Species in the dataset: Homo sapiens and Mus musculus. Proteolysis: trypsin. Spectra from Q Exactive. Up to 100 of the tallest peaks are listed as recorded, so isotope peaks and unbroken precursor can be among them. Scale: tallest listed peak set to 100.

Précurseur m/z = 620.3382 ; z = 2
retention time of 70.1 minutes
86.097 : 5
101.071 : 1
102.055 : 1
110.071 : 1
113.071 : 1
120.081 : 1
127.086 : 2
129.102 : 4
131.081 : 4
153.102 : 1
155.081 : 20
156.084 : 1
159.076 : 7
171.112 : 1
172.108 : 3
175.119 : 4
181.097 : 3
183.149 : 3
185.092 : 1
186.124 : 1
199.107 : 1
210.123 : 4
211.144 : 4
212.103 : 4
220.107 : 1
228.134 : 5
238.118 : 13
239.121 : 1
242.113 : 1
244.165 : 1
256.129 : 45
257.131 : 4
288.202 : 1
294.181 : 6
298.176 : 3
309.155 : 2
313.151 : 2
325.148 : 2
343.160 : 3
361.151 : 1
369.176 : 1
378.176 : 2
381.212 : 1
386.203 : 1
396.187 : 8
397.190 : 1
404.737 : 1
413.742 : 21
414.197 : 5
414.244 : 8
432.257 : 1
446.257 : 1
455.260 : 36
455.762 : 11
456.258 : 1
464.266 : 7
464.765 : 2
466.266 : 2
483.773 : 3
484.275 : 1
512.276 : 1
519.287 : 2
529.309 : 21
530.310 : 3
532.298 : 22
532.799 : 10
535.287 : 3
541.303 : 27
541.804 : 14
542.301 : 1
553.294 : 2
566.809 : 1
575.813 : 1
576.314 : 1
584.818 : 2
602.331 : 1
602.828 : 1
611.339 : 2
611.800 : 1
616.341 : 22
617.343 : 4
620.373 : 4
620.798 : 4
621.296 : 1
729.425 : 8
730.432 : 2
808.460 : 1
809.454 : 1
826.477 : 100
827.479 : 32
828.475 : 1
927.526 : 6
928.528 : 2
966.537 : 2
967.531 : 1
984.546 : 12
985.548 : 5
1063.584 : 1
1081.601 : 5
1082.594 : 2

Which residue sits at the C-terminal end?
R, that is, arginine.

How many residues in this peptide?
13 residues in total.

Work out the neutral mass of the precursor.
1238.662 Da, i.e. (m/z − 1.00728) × 2.

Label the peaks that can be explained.
175.119 = y1, 288.202 = y2, 432.257 = y4, 529.309 = y5, 616.341 = y6, 729.425 = y7, 826.477 = y8, 413.742 = y8(2+), 927.526 = y9, 464.266 = y9(2+), 984.546 = y10, 1081.601 = y11, 541.303 = y11(2+), 584.818 = y12(2+), 159.076 = b2, 256.129 = b3, 313.151 = b4, 414.197 = b5, 414.244 = y4-H2O, 808.460 = y8-H2O, 809.454 = y8-NH3, 404.737 = y8-H2O(2+), 455.260 = y9-H2O(2+), 966.537 = y10-H2O, 483.773 = y10-H2O(2+), 1063.584 = y11-H2O, 532.298 = y11-H2O(2+), 575.813 = y12-H2O(2+), 238.118 = b3-H2O, 396.187 = b5-H2O, 131.081 = a2, 228.134 = a3, 386.203 = a5, 611.339 = prec-H2O(2+), 127.086 = int(PG-CO), 155.081 = int(PG), 171.112 = int(TP-CO), 181.097 = int(TP-H2O), 183.149 = int(PL-CO), 185.092 = int(SP), 199.107 = int(TP), 211.144 = int(PL), 242.113 = int(SPG), 298.176 = int(PLS), 343.160 = int(SPGT), 466.266 = int(PGTPL), 553.294 = int(PGTPLS), 86.097 = L/I immonium, 156.084 = int(PG)+i, 239.121 = b3-H2O+i, 257.131 = b3+i, 397.190 = b5-H2O+i, 455.762 = y9-H2O(2+)+i, 464.765 = y9(2+)+i, 484.275 = y10-H2O(2+)+i, 530.310 = y5+i, 532.799 = y11-H2O(2+)+i, 541.804 = y11(2+)+i, 542.301 = y11(2+)+2i, 576.314 = y12-H2O(2+)+i, 617.343 = y6+i, 730.432 = y7+i, 827.479 = y8+i, 828.475 = y8+2i, 928.528 = y9+i, 985.548 = y10+i

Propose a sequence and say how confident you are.
#1 ASPGTPLSPGSLR: very strong

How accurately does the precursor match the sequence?
The error is 0.0 ppm relative to the theoretical m/z of 620.3382.

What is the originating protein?
Solute carrier organic anion transporter family member 4A1 (SLCO4A1, Q96BD0, Homo sapiens), residues 33 to 45.

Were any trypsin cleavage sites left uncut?
Count: 0.

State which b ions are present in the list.
b2, b3, b4 and b5.